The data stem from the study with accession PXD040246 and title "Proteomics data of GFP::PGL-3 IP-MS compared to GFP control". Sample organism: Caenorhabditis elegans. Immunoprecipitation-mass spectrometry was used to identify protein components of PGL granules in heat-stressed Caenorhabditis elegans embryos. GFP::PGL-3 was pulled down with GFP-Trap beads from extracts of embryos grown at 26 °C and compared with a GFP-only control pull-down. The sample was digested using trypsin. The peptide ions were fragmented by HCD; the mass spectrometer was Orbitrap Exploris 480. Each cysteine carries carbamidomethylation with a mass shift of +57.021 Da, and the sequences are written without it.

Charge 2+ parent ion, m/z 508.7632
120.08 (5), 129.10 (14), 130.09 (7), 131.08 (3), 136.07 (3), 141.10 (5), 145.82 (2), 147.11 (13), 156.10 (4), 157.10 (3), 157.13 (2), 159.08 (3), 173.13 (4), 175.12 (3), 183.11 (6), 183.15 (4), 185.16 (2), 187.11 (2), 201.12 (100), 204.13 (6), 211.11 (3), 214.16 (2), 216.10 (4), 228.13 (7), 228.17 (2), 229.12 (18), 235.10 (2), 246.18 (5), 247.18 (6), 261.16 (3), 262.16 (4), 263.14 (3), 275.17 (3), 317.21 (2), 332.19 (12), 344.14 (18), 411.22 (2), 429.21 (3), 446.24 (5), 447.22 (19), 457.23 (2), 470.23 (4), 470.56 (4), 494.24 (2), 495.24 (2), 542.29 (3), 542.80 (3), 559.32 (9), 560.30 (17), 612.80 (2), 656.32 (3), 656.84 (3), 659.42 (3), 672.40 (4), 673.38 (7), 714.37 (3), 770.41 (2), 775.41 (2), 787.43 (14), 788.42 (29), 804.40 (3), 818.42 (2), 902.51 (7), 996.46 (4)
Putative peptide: DIDIIN[Deamidated]GAGK
Probability correct: 0.90
Modifications: deamidation on N6; Backbone bonds with an ion: 8 of 9; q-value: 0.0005; Source protein: Chromatin-remodeling complex ATPase chain isw-1 (isw-1, P41877); Residues: 383-392; Species: Caenorhabditis elegans; Precursor neutral mass: 1015.512 Da
Peak identities:
y1-H2O 129.10
y1-NH3 130.09
y1 147.11
y2-NH3 187.11
a2 201.12
y2 204.13
b2-H2O 211.11
b2 229.12
y3 275.17
y4 332.19
b3 344.14
y5 447.22
b4 457.23
y6 560.30
y7 673.38
y8-H2O 770.41
y8 788.42